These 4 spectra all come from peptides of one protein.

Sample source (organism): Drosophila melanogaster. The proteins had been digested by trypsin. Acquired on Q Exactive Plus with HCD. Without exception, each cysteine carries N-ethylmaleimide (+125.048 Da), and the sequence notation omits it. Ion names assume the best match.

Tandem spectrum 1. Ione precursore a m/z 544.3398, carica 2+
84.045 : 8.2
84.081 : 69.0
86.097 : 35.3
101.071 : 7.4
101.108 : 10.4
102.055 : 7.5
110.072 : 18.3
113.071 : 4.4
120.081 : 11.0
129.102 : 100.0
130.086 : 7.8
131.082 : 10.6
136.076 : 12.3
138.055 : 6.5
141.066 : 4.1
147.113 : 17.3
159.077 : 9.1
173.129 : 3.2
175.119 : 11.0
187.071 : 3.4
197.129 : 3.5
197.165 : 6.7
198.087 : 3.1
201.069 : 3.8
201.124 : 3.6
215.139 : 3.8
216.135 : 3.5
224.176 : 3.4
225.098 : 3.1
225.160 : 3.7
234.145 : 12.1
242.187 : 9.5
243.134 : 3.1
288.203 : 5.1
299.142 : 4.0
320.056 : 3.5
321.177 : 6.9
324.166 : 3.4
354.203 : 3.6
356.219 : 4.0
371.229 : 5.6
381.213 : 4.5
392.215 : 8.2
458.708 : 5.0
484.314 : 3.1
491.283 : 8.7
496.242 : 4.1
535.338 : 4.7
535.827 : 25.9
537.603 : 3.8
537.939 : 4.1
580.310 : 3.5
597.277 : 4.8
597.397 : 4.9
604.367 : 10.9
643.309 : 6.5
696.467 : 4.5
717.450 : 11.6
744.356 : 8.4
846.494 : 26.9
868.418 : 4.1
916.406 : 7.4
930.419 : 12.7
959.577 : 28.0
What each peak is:
y1 +K	147.113
y2 +S	234.145
y3 +S	321.177
y4 +A	392.215
y5 +V	491.283
y6 +I	604.367
y7 +L	717.450
y8 +E	846.494
y9 +L	959.577
b2 +KL	242.187
b3 +E	371.229
b4 +L	484.314
b5 +I	597.397
b6 +V	696.467
y1-18	129.102
y1-17	130.086
y2-18	216.135
b2-18	224.176
b2-17	225.160
b3-17	354.203
a1	101.108
parent-18^2	535.338
parent-17^2	535.827
internal-LEL	356.219
immonium E-18	84.045
immonium K-17	84.081
immonium L/I	86.097
immonium E	102.055
Sequence: KLELIVASSK - firm, 99%
Likely co-fragmented peptide: GTGETFDFSK (2+, m/z 544.75): b2 159.077, y3 381.213, y4 496.242, y5 643.309, y6 744.356, y8 930.419

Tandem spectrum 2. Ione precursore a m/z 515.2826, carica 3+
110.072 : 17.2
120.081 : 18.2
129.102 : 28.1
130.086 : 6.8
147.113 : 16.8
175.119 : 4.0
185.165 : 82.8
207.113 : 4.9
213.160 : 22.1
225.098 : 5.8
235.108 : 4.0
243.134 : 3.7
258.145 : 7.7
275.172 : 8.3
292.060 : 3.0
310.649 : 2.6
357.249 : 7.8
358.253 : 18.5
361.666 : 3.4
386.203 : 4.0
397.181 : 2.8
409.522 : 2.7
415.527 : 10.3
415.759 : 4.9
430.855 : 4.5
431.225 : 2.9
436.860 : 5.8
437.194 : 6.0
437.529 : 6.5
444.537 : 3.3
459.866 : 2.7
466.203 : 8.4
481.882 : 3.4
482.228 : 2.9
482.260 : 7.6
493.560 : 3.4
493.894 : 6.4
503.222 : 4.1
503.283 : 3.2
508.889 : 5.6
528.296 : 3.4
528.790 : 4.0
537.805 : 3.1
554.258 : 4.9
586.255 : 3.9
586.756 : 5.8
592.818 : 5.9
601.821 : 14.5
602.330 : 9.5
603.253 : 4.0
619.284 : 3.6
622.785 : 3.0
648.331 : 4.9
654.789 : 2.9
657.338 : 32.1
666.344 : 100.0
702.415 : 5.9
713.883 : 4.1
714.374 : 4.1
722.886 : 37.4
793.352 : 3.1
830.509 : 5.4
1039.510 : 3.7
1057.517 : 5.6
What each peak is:
y1 +K	147.113
y2 +Q	275.172
y4 +VE	503.283
y6 +AK	702.415
y7 +K	830.509
y7^2	415.759
y10^2 +EQD	601.821
y11^2 +E	666.344
y12^2 +I	722.886
y12^3	482.260
b2 +VI	213.160
y1-18	129.102
y1-17	130.086
y2-17	258.145
y3-18	386.203
y9-18^2	528.296
y9-17^2	528.790
y10-18^2	592.818
y11-18^2	657.338
y12-18^2	713.883
y12-17^2	714.374
a2	185.165
internal-IE	243.134
Sequence: VIEEQDKAKVEQK - firm, 99%
Likely co-fragmented peptide: FSHSGSFSSHM(+15.99)TSK (3+, m/z 514.89): b2 235.108, y4 482.228, b6 603.253, y5 619.284, y7 793.352

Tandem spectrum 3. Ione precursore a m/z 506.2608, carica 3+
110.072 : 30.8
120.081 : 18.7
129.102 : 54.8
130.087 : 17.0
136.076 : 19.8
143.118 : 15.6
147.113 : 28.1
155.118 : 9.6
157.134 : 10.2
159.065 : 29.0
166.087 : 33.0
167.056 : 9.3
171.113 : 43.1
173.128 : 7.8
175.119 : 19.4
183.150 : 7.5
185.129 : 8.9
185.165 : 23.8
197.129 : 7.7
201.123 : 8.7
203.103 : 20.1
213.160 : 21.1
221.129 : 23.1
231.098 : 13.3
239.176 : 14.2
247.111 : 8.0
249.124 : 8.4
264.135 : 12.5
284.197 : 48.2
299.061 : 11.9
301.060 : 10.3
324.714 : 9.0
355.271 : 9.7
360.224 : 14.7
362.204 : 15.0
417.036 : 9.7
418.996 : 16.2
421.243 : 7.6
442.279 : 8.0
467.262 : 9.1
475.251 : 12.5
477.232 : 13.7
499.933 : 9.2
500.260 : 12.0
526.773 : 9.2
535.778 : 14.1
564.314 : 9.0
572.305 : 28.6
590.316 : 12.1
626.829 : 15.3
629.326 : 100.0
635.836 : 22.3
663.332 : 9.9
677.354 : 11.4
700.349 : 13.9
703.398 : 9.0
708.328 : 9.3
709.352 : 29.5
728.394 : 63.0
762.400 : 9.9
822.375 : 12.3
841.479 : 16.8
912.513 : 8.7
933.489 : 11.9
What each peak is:
y1 +K	147.113
y3 +SQ	362.204
y4 +D	477.232
y5 +I	590.316
y6 +L	703.398
y8 +TE	933.489
y9^2 +H	535.778
y11^2 +SL	635.836
y12^2 +M(+15.99)	709.352
b2 +VM(+15.99)	247.111
y1-18	129.102
y1-17	130.087
y5-18	572.305
y9-18^2	526.773
y11-18^2	626.829
y12-64^2	677.354
y12-18^2	700.349
parent-18^3	500.260
immonium H	110.072
Sequence: VM(+15.99)SLHTELIDSQK - firm, 99%

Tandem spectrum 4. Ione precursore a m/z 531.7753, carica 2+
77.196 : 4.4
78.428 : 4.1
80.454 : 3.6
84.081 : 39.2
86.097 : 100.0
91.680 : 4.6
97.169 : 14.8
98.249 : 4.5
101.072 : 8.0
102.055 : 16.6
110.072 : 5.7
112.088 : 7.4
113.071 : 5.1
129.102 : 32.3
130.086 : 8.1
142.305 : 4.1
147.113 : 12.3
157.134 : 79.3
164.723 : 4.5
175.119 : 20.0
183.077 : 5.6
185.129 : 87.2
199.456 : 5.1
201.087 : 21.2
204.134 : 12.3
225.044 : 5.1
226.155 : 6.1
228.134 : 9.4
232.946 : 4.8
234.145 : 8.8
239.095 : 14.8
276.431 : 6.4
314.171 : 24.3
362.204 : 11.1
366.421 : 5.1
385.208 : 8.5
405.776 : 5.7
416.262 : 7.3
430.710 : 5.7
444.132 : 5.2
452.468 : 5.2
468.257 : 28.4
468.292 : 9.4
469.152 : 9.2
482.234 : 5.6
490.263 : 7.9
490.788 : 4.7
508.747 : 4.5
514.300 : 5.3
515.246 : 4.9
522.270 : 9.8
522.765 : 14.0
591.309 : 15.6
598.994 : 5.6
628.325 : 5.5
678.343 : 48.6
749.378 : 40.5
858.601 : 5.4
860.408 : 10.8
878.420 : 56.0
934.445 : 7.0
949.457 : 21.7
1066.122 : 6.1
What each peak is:
y1 +K	147.113
y2 +S	234.145
y3 +Q	362.204
y4 +Q	490.263
y5 +T	591.309
y6 +S	678.343
y7 +A	749.378
y8 +E	878.420
y9 +A	949.457
b2 +LA	185.129
b3 +E	314.171
b4 +A	385.208
y1-18	129.102
y1-17	130.086
y8-18	860.408
y8-18^2	430.710
a2	157.134
parent-18^2	522.765
internal-AE-18	183.077
internal-AE	201.087
immonium K-17	84.081
immonium L/I	86.097
immonium Q	101.072
immonium E	102.055
Sequence: LAEASTQQSK - firm, 99%

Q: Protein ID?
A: Kinesin-like kinetochore motor protein CENP-meta (cmet, Q9NCG0).